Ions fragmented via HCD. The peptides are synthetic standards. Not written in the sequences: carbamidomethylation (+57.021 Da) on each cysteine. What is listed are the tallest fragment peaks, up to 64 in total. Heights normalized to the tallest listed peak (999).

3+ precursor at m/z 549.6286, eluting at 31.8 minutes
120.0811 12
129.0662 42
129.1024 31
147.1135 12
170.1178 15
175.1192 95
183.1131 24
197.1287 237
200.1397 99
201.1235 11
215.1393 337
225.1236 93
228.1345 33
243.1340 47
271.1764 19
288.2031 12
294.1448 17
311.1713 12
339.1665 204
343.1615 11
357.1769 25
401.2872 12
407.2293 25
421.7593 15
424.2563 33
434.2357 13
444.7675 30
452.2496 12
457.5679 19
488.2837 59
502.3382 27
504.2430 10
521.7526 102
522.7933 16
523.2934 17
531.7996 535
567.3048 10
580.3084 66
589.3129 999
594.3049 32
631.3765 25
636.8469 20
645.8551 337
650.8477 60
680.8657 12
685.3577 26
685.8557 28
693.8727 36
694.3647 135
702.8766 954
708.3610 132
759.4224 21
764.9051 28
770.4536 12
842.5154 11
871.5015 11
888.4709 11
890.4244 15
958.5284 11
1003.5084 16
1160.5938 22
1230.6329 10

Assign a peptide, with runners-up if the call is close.
EINIDSSTRETIIR
Conf.: 99%
Runners-up: -

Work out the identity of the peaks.
175.1192 -> y1, 288.2031 -> y2, 401.2872 -> y3, 502.3382 -> y4, 631.3765 -> y5, 444.7675 -> y7^2, 488.2837 -> y8^2, 531.7996 -> y9^2, 589.3129 -> y10^2, 645.8551 -> y11^2, 702.8766 -> y12^2, 759.4224 -> y13^2, 243.1340 -> b2, 357.1769 -> b3, 271.1764 -> y2-17, 770.4536 -> y6-17, 871.5015 -> y7-17, 958.5284 -> y8-17, 522.7933 -> y9-18^2, 1160.5938 -> y10-17, 580.3084 -> y10-18^2, 636.8469 -> y11-18^2, 693.8727 -> y12-18^2, 694.3647 -> y12-17^2, 225.1236 -> b2-18, 339.1665 -> b3-18, 452.2496 -> b4-18, 215.1393 -> a2, 200.1397 -> internal IN-28, 228.1345 -> internal IN, 343.1615 -> internal NID, 523.2934 -> y9-18^2 isotope

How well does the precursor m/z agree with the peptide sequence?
+0.3 ppm, based on a calculated m/z of 549.6284.

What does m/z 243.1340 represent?
You are looking at b2 at m/z 243.1340, which corresponds to the first 2 residues (EI), charge 1+.

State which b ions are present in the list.
b2 and b3.

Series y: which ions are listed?
y1, y2, y3, y4, y5, y7, y8, y9, y10, y11, y12 and y13.